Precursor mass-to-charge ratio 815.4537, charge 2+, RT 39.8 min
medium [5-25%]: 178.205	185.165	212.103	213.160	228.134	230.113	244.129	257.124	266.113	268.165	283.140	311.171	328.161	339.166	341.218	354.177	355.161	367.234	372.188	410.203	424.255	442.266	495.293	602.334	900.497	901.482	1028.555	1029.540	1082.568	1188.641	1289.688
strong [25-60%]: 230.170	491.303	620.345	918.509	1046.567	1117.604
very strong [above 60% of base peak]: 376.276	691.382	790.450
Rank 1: LVQTAAQQVAEDK(+229.16)
Probability: 0.99
Modified residues: a TMT 6/10/11-plex tag on K13; Chemical formula: C67[13C]4H121N18[15N]O24; Monoisotopic mass: 1628.8936 Da; Error: -0.5 ppm; Share of listed intensity explained: 90%; Bonds covered: 11 of 12; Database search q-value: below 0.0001
Assigned peaks: a2+ 185.165 | internal-QT-H2O 212.103 | b2+ 213.160 | internal-VQ 228.134 | internal-QT 230.113 | cleaved tag 230.170 | internal-TAA 244.129 | internal-QQ 257.124 | internal-AQQ 328.161 | b3+ 341.218 | internal-QTAA 372.188 | y1+ 376.276 | b4-H2O+ 424.255 | b4+ 442.266 | y2+ 491.303 | b5-H2O+ 495.293 | y3-H2O+ 602.334 | y3+ 620.345 | y4+ 691.382 | y5+ 790.450 | y6-H2O+ 900.497 | y6-NH3+ 901.482 | y6+ 918.509 | y7-H2O+ 1028.555 | y7-NH3+ 1029.540 | y7+ 1046.567 | y8+ 1117.604 | y9+ 1188.641 | y10+ 1289.688

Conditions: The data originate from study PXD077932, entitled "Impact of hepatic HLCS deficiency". Sample: Mus musculus. Sample conditions: run type: fraction series; material: liver; genotype: Hlcs floxed; time: 24 h fasted; tmt mix: eGFP-injected control and iCre-injected Hlcs liver knockout; fraction: 23. The peptides result from digestion with trypsin. Precursors were fragmented using HCD; instrument: Orbitrap Fusion Lumos.